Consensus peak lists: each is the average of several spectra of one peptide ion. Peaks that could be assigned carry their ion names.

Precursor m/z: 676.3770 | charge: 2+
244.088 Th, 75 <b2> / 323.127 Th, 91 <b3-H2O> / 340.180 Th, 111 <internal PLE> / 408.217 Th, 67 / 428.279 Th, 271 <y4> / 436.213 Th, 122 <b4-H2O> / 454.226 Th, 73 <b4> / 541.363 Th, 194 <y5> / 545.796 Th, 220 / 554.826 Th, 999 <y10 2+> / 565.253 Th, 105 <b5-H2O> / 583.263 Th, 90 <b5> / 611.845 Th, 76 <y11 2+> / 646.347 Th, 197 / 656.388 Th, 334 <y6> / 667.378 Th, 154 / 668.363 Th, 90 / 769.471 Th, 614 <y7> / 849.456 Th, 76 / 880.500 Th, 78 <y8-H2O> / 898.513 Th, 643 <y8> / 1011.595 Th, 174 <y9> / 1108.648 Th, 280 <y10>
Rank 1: ENPLELDLPAIK (prob. 0.99)
Calculated monoisotopic mass: 1350.7395 Da | Matched intensity: 84% | Bond coverage: 8 of 11

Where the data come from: Sampled organism(s): Zea mays. Fragmentation method: CID.